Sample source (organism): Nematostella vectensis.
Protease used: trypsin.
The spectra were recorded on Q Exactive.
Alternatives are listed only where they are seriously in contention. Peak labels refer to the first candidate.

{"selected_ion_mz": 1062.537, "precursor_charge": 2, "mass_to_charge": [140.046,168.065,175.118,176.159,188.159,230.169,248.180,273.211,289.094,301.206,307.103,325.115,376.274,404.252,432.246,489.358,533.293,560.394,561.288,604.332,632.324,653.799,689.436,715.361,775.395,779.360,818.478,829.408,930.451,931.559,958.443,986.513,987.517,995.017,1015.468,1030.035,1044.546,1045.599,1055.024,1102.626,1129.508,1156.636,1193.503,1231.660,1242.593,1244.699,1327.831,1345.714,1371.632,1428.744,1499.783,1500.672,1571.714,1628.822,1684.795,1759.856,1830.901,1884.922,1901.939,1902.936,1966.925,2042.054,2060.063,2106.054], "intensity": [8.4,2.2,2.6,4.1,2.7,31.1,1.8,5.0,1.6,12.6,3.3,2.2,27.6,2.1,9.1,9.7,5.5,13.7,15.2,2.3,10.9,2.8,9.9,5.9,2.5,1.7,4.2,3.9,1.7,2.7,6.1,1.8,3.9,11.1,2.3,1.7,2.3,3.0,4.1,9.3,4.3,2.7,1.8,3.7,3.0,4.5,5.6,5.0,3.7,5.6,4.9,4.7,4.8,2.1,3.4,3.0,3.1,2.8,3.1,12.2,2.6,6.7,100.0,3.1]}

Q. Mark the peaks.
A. y(1) +K[TMT6plex] at 376.274; y(2) +I at 489.358; y(3) +A at 560.394; y(4) +E at 689.436; y(5) +E at 818.478; y(6) +L at 931.559; y(7) +N at 1045.599; y(8) +G at 1102.626; y(9) +E at 1231.660; y(10) +N at 1345.714; b(1) +[TMT6plex]-A at 301.206; b(2) +M at 432.246; b(3) +E at 561.288; b(4) +A at 632.324; b(5) +M[Oxidation] at 779.360; b(9) at 1193.503; y(11)-CH4SO at 1428.744; y(12)-CH4SO at 1499.783; y(13)-CH4SO at 1628.822; y(14)-CH4SO at 1759.856; b(5)-CH4SO at 715.361; b(6)-CH4SO at 829.408; b(7)-CH4SO at 958.443; b(8)-CH4SO at 1015.468; b(9)-CH4SO at 1129.508; b(10)-CH4SO at 1242.593; b(11)-CH4SO at 1371.632; b(12)-CH4SO at 1500.672; b(13)-CH4SO at 1571.714; b(14)-CH4SO at 1684.795; a(1) at 273.211; a(2) at 404.252; a(3) at 533.293; a(4) at 604.332; whole tag at 230.169

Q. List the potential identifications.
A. [TMT6plex]-AMEAM[Oxidation]NEGNLEEAIK[TMT6plex]
Certainty: 0.99
Not ruled out: none close

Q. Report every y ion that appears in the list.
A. y1, y2, y3, y4, y5, y6, y7, y8, y9 and y10.